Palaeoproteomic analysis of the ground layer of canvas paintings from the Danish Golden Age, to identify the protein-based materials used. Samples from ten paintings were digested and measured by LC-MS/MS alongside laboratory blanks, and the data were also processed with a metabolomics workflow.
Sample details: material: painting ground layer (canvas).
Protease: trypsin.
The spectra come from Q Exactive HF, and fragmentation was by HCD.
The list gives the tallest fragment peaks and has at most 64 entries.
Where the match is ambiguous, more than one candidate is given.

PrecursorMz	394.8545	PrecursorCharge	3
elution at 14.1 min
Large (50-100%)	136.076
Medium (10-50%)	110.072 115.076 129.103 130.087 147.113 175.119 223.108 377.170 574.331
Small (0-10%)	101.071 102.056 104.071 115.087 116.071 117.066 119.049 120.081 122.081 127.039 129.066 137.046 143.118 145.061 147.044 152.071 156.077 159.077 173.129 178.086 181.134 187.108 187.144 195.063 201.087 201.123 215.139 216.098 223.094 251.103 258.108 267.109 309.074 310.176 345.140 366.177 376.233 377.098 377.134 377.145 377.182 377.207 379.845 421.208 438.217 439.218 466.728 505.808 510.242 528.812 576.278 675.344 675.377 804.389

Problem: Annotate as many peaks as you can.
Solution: y1 +K (147.113) | y2 +Y (310.176) | y3 +E (439.218) | y4 +H (576.278) | y5 +V (675.344) | y6 +E (804.389) | y7++ +A (438.217) | y8++ +G (466.728) | y9++ +S (510.242) | b2 +YS (251.103) | y1-H2O (129.103) | y1-NH3 (130.087) | y3-H2O (421.208) | a2 (223.108) | int(GA-CO) (101.071) | int(SG-CO) (117.066) | int(GA) (129.066) | int(SG) (145.061) | int(AE) (201.087) | int(SGA) (216.098) | int(GAE) (258.108) | int(HE) (267.109) | int(SGAE) (345.140) | int(EVH) (366.177) | immonium E (102.056) | immonium H (110.072) | immonium Y (136.076)

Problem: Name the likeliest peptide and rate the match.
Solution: YSGAEVHEYK (0.99)

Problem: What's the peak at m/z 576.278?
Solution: The peak at m/z 576.278 is assigned to y4, which represents the last 4 residues (HEYK), charge 1+.

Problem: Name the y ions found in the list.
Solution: y1, y2, y3, y4, y5, y6, y7, y8 and y9.

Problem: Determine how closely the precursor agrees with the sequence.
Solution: The mass error is +5.4 ppm, as the calculated m/z is 394.8524.

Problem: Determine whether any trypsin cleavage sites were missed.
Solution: No missed cleavages.